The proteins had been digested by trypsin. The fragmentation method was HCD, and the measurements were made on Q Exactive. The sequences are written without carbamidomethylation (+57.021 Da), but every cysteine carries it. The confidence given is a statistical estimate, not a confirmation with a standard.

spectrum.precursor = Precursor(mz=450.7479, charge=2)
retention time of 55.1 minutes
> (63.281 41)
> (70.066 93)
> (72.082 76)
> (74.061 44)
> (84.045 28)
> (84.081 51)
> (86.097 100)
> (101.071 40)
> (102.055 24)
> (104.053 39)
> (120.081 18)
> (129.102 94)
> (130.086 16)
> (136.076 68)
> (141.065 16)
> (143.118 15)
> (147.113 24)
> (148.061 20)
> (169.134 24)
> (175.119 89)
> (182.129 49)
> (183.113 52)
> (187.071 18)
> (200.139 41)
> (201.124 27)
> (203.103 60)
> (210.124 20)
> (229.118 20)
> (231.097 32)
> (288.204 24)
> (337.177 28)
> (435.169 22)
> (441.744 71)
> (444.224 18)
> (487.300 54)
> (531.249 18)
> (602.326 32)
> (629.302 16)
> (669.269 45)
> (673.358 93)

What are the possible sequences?
QVADAQLR
Conf.: 99%

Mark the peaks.
y1+ = 175.119, y2+ = 288.204, y4+ = 487.300, y5+ = 602.326, y6+ = 673.358, b2-H2O+ = 210.124, a1+ = 101.071, a2+ = 200.139, precursor-H2O++ = 441.744, immonium V = 72.082, immonium Q-NH3 = 84.045, immonium L/I = 86.097

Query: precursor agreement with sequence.
Theoretical m/z 450.7485; mass error -1.4 ppm.

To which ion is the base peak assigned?
Ion: immonium L/I. m/z: 86.097. Corresponds to the immonium ion of leucine or isoleucine.

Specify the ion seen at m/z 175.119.
m/z 175.119 corresponds to y1+, i.e. the last residue (R), charge 1+.